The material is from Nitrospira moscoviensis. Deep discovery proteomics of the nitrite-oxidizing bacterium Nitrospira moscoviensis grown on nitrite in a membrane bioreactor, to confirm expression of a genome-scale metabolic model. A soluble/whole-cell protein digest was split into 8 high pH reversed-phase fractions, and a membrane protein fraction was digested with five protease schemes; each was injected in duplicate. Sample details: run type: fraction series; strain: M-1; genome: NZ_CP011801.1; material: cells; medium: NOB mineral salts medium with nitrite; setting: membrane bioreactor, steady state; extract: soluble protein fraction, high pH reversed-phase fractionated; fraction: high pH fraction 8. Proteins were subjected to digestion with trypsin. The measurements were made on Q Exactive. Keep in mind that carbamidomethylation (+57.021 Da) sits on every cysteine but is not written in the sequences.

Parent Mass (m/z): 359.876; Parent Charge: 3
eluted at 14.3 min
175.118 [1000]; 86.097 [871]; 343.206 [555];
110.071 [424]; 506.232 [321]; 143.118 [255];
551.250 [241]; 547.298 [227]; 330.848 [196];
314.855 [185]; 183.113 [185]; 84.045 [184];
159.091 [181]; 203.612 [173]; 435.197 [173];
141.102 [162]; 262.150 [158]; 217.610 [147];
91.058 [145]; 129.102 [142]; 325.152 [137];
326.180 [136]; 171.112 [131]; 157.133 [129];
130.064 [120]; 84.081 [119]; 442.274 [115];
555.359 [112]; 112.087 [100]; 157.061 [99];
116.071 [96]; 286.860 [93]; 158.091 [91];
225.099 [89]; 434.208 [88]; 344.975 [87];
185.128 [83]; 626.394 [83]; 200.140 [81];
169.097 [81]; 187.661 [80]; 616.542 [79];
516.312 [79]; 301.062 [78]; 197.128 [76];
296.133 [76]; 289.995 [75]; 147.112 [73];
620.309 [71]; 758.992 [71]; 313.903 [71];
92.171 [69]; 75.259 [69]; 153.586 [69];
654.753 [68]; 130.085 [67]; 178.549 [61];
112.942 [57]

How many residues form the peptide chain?
Residues: 10.

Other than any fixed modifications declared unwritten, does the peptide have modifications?
Nope.

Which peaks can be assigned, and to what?
y1 +R (175.118), y3 +PA (343.206), y4 +V (442.274), y5 +I (555.359), y6 +A (626.394), y1-NH3 (158.091), y3-NH3 (326.180), b4-H2O (434.208), b4-NH3 (435.197), b4-H2O(2+) (217.610), b5-NH3 (506.232), a2 (200.140), int PA-CO (141.102), int AI-CO (157.133), int PA (169.097), int AI (185.128), int VP (197.128), int SHA (296.133), Q-NH3 immonium (84.045), L/I immonium (86.097), H immonium (110.071), R-NH3 immonium (112.087)

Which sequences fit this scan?
QVSHAIVPAR
Est. probability: 99%
Close rivals: n/a

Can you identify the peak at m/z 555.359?
The ion observed at m/z 555.359 is y5. It represents the last 5 residues (IVPAR), charge 1+.